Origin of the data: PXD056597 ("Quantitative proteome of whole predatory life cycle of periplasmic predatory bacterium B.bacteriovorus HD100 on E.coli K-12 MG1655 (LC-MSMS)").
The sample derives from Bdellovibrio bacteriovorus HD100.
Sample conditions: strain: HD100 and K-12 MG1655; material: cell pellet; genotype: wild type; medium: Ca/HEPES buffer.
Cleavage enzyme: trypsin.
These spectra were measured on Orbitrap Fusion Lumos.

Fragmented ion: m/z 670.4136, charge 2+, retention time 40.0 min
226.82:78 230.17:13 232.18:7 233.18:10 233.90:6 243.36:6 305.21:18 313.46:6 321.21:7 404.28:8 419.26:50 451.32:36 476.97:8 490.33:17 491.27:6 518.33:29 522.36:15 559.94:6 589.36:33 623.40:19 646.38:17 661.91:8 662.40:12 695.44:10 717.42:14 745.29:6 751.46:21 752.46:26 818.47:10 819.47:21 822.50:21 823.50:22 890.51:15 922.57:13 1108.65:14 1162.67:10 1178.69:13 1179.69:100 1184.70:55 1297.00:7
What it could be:
* [+304.2071]-NVAGATAK[+304.2071] (confident)
Modified residues: a TMTpro tag on the N-terminus and a TMTpro tag on K8
Theoretical neutral mass: 1338.8116 Da
Mass error: +0.7 ppm
Share of listed intensity explained: 41%
Bonds covered: 7 of 7
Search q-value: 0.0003
Protein match: Lipoprotein (Bd0193, Q6MR99)
Protein positions: 480-487
Protein's organism: Bdellovibrio bacteriovorus
Observed mass: 1338.813 Da
Peak identities:
305.21,intact tag
419.26,b1+
451.32,y1+
490.33,a2+
518.33,b2+
522.36,y2+
589.36,b3+
623.40,y3+
646.38,b4+
717.42,b5+
751.46,y5+
818.47,b6+
822.50,y6+
823.50,y6+ M+1